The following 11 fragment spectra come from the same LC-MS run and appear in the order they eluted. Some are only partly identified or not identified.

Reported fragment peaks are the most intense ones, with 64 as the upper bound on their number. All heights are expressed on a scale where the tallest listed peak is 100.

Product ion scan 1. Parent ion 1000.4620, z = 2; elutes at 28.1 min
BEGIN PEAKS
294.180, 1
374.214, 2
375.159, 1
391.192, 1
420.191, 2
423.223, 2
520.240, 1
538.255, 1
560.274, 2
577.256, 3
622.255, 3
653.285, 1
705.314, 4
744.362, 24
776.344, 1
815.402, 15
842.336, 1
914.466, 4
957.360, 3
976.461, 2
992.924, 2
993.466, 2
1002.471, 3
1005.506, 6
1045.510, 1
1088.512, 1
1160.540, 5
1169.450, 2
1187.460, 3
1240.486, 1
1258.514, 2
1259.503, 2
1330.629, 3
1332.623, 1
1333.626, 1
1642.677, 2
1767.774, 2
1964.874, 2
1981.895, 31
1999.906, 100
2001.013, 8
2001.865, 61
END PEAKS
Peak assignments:
ion	m/z
y(3)	391.19
y(4)	520.24
y(5)	577.26
y(6)	705.31
y(7)	776.34
y(9)	976.46
y(12)	1330.63
b(4)-NH3	423.22
b(5)-NH3	538.26
b(6)-NH3	653.29
parent	1999.91
Call: QPLTDDPQESLAQGESER
Conf.: highly likely, 90%
Precursor mass error: -1.8 ppm | Protein match: Putative pyruvate, phosphate dikinase regulatory protein (CC_0001, Q9AC59) | Species: Caulobacter vibrioides

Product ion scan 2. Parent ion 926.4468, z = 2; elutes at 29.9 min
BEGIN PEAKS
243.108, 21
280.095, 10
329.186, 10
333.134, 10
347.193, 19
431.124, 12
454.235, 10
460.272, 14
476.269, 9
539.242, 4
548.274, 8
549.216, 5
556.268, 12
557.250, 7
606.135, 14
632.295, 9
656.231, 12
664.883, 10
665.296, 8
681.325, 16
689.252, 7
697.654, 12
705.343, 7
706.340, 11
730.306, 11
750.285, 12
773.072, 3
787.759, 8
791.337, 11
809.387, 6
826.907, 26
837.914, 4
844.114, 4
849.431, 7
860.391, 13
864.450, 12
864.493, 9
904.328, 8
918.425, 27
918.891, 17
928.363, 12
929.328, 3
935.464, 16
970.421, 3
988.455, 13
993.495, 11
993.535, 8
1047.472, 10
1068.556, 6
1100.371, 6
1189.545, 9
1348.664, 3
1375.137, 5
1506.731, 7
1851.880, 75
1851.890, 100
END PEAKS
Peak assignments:
ion	m/z
y(3)	347.19
y(4)	460.27
y(8)	864.45
b(5)	557.25
b(8)	860.39
b(9)	988.46
y(3)-H2O	329.19
b(5)-H2O	539.24
b(9)-H2O	970.42
parent	1851.88
Call: EALQDM[+15.9949]GVQGM[+15.9949]TVLEAK
Conf.: highly likely, 90%
Precursor mass error: +2.0 ppm | Protein match: Nitrogen regulatory protein P-II (glnB, A0A0H3C8U4) | Species: Caulobacter vibrioides

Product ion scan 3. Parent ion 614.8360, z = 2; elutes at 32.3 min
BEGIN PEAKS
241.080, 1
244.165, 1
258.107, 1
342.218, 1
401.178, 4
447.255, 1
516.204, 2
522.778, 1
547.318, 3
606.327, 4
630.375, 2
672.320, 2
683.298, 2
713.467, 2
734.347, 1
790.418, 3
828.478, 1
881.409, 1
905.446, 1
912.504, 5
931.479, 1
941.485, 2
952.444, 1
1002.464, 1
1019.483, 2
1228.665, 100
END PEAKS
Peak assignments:
ion	m/z
y(7)	713.47
b(3)	401.18
b(4)	516.20
b(6)-NH3	683.30
parent-NH3 2+	606.33
parent	1228.67
Call: REDDALLGAIR
Conf.: highly likely, 90%
Precursor mass error: +0.2 ppm | Protein match: Ribosomal-protein-S5-alanine acetyltransferase (CCNA_03508, A0A0H3CF45) | Species: Caulobacter vibrioides

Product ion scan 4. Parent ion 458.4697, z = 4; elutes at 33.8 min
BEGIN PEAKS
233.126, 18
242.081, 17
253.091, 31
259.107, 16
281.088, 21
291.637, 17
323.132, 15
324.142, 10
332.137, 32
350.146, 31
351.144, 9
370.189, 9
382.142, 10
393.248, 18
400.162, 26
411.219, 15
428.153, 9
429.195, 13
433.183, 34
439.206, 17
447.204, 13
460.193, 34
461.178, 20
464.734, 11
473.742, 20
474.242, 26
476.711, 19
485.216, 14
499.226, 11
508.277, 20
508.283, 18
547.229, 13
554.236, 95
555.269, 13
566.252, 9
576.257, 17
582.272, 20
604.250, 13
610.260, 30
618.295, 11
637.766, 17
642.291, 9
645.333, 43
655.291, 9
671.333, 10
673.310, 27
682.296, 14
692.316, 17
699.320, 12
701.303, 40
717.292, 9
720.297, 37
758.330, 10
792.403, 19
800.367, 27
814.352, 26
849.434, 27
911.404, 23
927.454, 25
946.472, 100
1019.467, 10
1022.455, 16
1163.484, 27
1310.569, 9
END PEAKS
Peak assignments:
ion	m/z
y(3)	393.25
y(4)	508.28
y(5)	645.33
y(6)	792.40
y(7)	849.43
y(8)	946.47
y(8) 2+	473.74
y(9) 2+	555.27
y(8)-H2O 2+	464.73
b(2)-NH3	259.11
internal PDH	350.15
internal FHD	400.16
internal PGFH	439.21
internal HDFV	499.23
internal FHDF	547.23
internal PGFHD	554.24
internal PDHPY	610.26
internal PYPGFH	699.32
internal PGFHDF	701.30
Call: FQPDHPYPGFHDFVK
Conf.: almost certain, 99%
Precursor mass error: -1.6 ppm | Protein match: Uncharacterized protein (CCNA_00111, A0A0H3C3T1) | Species: Caulobacter vibrioides

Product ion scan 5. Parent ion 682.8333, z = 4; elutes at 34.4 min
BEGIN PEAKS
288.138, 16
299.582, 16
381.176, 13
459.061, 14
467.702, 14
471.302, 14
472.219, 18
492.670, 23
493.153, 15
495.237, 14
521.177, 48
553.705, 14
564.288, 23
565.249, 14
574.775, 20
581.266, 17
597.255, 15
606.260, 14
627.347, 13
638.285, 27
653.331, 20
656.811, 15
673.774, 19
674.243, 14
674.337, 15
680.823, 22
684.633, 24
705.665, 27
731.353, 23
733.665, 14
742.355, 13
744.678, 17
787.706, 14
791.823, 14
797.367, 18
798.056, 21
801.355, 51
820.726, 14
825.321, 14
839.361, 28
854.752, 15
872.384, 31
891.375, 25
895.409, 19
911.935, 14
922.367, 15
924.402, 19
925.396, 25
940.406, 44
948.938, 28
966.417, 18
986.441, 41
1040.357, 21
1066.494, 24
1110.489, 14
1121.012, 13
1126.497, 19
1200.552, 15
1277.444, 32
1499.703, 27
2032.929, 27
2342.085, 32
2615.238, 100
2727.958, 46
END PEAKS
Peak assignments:
ion	m/z
y(4)	581.27
y(5)	638.29
y(6)	801.36
y(7)	872.38
y(8)	986.44
y(10)	1200.55
y(17)	2032.93
y(23)	2615.24
y(20)-H2O	2342.09
Call: IGVVETPHLGMEHQTINAYGNEYR
Conf.: highly likely, 90%
Precursor mass error: -1.2 ppm | Protein match: Aminopeptidase N (CCNA_02281, A0A0H3C9F4) | Species: Caulobacter vibrioides

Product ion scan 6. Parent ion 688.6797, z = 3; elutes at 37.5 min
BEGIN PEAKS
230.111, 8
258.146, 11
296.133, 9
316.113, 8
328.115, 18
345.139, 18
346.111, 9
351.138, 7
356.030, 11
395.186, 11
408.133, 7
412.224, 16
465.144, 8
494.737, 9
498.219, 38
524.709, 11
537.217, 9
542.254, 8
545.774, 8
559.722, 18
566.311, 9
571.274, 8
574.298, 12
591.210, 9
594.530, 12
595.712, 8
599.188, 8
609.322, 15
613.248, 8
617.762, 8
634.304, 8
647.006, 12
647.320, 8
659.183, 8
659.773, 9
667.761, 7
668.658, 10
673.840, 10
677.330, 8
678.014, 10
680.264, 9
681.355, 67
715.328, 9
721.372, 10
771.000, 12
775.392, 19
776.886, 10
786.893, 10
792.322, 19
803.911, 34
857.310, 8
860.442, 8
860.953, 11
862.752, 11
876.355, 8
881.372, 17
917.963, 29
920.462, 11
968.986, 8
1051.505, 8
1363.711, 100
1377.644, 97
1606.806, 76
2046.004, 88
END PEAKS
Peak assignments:
ion	m/z
y(12)	1363.71
y(13) 2+	775.39
y(14)	1606.81
y(14) 2+	803.91
y(15) 2+	860.44
y(16) 2+	917.96
b(2)	230.11
b(3)	345.14
y(12)-NH3 2+	673.84
b(3)-NH3	328.12
b(5)-NH3	498.22
internal SGL	258.15
Call: QTDLGWFSNQSGLEAVRR
Conf.: highly likely, 90%
Precursor mass error: -0.6 ppm | Protein match: Phosphonates-binding protein (CCNA_00367, A0A0H3C4D8) | Species: Caulobacter vibrioides

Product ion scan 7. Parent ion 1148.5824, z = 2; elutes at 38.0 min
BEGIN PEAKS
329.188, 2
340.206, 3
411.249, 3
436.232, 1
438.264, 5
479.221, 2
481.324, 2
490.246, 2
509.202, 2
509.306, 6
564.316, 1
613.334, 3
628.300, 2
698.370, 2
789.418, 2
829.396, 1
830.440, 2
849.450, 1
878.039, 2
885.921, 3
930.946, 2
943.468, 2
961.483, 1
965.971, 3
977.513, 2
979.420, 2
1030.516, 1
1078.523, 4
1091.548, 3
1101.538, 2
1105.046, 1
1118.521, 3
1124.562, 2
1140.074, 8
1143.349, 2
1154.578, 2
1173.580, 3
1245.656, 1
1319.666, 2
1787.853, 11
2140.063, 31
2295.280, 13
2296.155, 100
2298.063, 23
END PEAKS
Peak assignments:
ion	m/z
y(3)	329.19
y(9)	943.47
y(10)	1030.52
y(11)	1101.54
y(13)	1319.67
y(18)	1787.85
y(22)	2140.06
b(5)	438.26
b(6)	509.31
b(9)	849.45
b(11)	977.51
b(12)	1124.56
y(12)-H2O	1154.58
y(18)-NH3 2+	885.92
parent-NH3 2+	1140.07
parent	2296.16
internal PLAAPN	564.32
Call: GVPLAAPNEGAFAASNGC[+57.0215]VAIGPR
Conf.: highly likely, 90%
Precursor mass error: +3.2 ppm | Protein match: Photosystem II stability/assembly factor-like protein (CCNA_00534, A0A0H3C720) | Species: Caulobacter vibrioides

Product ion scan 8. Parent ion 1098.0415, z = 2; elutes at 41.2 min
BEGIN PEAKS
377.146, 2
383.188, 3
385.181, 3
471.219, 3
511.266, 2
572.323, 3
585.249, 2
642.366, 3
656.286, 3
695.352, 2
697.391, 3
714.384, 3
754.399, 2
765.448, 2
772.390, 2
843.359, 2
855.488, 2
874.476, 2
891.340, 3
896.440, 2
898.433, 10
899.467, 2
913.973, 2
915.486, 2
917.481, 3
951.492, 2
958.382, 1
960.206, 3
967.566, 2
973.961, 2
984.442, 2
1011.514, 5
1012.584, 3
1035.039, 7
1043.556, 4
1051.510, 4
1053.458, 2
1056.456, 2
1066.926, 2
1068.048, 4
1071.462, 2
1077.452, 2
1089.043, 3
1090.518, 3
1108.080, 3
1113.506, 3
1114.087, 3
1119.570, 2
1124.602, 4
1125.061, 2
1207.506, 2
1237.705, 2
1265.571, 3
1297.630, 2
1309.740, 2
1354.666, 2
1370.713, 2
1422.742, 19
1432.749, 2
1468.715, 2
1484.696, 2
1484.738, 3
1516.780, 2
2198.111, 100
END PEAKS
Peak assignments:
ion	m/z
y(9)	898.43
y(10)	1011.51
y(11)	1124.60
y(12)	1237.71
b(6)	585.25
b(7)	656.29
b(10)	958.38
b(11)	1071.46
b(13)	1297.63
b(14)	1354.67
y(7)-NH3	695.35
b(11)-H2O	1053.46
b(21)-H2O 2+	1051.51
parent-H2O 2+	1089.04
Call: DPTAAEAAC[+57.0215]ALLIGEPPSAQRG
Conf.: highly likely, 90%
Precursor mass error: -0.2 ppm | Protein match: GntR family transcriptional regulator (CCNA_00928, A0A0H3C4Y8) | Species: Caulobacter vibrioides

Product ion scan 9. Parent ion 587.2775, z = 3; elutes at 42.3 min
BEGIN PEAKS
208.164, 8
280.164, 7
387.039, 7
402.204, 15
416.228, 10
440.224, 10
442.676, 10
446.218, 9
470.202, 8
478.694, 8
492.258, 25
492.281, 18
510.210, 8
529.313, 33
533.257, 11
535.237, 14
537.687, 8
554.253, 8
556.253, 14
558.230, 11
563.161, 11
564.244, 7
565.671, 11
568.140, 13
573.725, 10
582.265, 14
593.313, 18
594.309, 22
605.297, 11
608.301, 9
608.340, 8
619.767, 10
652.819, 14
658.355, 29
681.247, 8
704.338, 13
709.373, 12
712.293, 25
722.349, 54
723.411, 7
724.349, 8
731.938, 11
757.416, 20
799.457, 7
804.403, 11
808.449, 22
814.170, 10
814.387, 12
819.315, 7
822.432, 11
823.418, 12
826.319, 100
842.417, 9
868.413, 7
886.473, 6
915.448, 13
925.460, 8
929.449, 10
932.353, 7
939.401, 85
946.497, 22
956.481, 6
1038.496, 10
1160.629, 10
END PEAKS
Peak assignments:
ion	m/z
y(4)	492.26
y(5)	593.31
y(6)	722.35
b(7)	826.32
b(8)	939.40
b(8) 2+	470.20
y(6)-H2O	704.34
y(7)-CH4SO	757.42
y(7)-H2O 2+	402.20
b(5)-H2O	564.24
Call: HEESVEDLVETLM[+15.9949]GR
Conf.: highly likely, 90%
Precursor mass error: +0.7 ppm | Protein match: DNA topoisomerase 4 subunit B (parE, O54479) | Species: Caulobacter vibrioides

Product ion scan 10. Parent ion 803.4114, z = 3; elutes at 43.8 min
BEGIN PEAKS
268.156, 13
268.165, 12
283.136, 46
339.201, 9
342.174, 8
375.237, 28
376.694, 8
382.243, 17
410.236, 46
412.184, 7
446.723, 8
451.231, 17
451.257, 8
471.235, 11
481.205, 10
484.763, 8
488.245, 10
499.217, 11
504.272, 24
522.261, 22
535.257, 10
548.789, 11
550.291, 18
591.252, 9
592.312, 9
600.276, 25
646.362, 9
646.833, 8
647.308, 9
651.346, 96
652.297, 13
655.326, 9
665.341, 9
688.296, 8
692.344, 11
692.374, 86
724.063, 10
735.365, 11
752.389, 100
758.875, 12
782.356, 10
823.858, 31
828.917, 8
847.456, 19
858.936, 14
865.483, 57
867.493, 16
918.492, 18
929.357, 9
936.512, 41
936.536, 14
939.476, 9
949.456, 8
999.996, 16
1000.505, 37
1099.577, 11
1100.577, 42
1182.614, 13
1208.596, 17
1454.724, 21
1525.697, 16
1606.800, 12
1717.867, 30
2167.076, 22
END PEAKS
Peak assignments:
ion	m/z
y(3)	375.24
y(4)	504.27
y(5)	651.35
y(6)	752.39
y(6) 2+	376.69
y(7)	865.48
y(8)	936.51
y(9)	1099.58
y(9) 2+	550.29
y(15) 2+	858.94
y(18) 2+	1000.00
y(20)	2167.08
b(4)	339.20
b(5)	410.24
b(8)	692.37
b(13)	1208.60
y(6)-NH3	735.37
y(7)-H2O	847.46
y(8)-H2O	918.49
y(10)-H2O	1182.61
y(10)-NH3 2+	592.31
y(11)-H2O 2+	665.34
b(15)-H2O	1454.72
a(5)	382.24
internal FTY	412.18
internal PAPGQ	451.23
internal SFTY	499.22
y(18) 2+ isotope	1000.51
Call: VAAPAPGQPGQSFTYALTFESLR
Conf.: almost certain, 99%
Precursor mass error: -2.0 ppm | Protein match: ABC transporter, periplasmic component (CCNA_02275, A0A0H3C9E9) | Species: Caulobacter vibrioides

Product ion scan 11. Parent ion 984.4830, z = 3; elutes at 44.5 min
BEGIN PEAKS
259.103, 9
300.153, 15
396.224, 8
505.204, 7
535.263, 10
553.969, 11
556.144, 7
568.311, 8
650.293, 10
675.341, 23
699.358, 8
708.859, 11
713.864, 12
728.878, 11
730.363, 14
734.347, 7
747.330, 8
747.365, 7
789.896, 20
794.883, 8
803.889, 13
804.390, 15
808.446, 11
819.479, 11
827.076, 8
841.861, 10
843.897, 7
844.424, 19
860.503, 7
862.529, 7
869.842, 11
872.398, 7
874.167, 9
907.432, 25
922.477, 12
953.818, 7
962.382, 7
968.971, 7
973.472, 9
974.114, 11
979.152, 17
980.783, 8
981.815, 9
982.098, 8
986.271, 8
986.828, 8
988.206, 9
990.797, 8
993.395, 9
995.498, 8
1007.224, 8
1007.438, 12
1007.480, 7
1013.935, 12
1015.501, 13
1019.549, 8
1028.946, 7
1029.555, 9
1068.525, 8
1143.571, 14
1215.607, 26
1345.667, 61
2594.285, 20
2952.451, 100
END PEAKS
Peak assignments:
ion	m/z
y(4)	535.26
y(9)	1019.55
y(15) 2+	844.42
y(22)	2594.29
b(3)	259.10
b(6)-H2O	650.29
b(14)-NH3 2+	794.88
b(16)-H2O 2+	907.43
Call: GNSVYFPDRVEPMLPETLSNGLC[+57.0215]SLR
Conf.: about even, 60%

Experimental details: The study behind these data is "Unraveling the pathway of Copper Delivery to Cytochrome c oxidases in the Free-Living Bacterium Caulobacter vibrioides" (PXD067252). Source species: Caulobacter vibrioides NA1000. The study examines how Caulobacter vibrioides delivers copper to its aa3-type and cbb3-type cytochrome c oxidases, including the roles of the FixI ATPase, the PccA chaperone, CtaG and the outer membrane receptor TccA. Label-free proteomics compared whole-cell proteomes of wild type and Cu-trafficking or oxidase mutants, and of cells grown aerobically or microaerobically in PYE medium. Experimental condition: strain: NA1000; material: whole cells. The protein sample was treated with trypsin for digestion. Instrument | timsTOF Pro.